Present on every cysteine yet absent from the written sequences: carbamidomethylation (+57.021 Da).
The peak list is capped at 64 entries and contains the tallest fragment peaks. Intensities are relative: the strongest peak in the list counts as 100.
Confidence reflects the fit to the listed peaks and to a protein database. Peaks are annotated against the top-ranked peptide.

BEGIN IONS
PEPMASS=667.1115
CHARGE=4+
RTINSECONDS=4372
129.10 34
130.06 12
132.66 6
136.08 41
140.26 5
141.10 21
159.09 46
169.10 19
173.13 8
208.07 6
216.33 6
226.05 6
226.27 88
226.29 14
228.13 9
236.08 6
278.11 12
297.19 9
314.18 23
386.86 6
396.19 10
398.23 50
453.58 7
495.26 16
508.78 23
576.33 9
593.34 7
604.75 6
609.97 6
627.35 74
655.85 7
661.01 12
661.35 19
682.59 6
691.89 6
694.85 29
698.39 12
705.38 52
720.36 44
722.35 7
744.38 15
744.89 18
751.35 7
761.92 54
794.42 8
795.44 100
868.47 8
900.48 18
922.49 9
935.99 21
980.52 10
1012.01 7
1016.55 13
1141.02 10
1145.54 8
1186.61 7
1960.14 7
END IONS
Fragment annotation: 627.35 -> y5, 314.18 -> y5^2+, 698.39 -> y6 +A, 795.44 -> y7 +P, 398.23 -> y7^2+, 980.52 -> y10 +GGA, 655.85 -> b11^2+, 705.38 -> b12^2+ +V, 761.92 -> b13^2+ +I, 900.48 -> b16^2+ +YGG, 935.99 -> b17^2+ +A, 141.10 -> int AP-CO, 169.10 -> int AP, 278.11 -> int YGG, 136.08 -> immonium Y
Candidate: KFTYM[Oxidation]TGLRPVVIYGGAPAPNQLR
Posterior probability: 90%
Modifications: oxidation on M5
Formula: C122H193N33O32S
Monoisotopic mass: 2664.4210 Da
Precursor error: -1.5 ppm
Share of listed intensity explained: 47%
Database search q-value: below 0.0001
From protein: RNA helicase (CHLRE_10g427700v5, A0A2K3D9L7)
Organism: Chlamydomonas reinhardtii
Observed mass: 2664.417 Da

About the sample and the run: Species in the dataset: Synechocystis sp. PCC 6803 and Chlamydomonas reinhardtii. The sample: extract: co-immunoprecipitation eluate, in-gel trypsin digest. The sample was digested using trypsin. The peptide ions were fragmented by HCD.